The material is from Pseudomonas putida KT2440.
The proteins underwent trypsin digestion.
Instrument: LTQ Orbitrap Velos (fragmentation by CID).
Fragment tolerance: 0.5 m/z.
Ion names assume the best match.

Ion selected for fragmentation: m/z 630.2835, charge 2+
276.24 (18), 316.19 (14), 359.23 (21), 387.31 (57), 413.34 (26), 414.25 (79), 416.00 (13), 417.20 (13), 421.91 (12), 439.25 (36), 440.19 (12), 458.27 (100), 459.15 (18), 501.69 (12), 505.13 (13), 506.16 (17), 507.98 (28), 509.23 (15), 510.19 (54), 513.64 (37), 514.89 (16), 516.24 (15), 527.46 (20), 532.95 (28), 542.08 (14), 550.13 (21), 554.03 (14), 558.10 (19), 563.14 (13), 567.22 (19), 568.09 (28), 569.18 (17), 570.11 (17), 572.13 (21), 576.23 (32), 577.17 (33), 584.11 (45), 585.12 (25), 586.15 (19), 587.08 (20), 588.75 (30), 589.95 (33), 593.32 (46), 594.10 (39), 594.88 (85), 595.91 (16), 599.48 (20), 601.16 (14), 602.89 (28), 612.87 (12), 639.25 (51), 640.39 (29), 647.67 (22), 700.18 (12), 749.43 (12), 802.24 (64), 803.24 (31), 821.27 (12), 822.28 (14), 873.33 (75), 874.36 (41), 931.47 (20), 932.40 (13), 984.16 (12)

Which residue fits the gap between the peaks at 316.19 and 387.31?
Difference 71.12, in line with alanine (A) (residue mass 71.04).

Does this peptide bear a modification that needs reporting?
Yes. The peptide carries the following: cyclisation to pyroglutamate on the N-terminus.

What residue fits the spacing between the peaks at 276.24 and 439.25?
The residue mass of tyrosine (Y) is 163.06, which matches the gap of 163.01.

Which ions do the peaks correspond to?
276.24 -> y2, 316.19 -> b3, 387.31 -> b4, 439.25 -> y3, 458.27 -> b5, 459.15 -> b5 13C, 510.19 -> y4, 639.25 -> y5, 802.24 -> y6, 803.24 -> y6 13C, 821.27 -> b8, 873.33 -> y7, 874.36 -> y7 13C

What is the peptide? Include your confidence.
[-17.0265]-QFGAAYEAYTR
Certainty: very high

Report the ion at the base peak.
The signal at m/z 458.27 corresponds to b5, namely the first 5 residues (QFGAA), charge 1+.

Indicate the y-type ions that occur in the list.
y2, y3, y4, y5, y6 and y7.

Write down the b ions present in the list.
b3, b4, b5 and b8.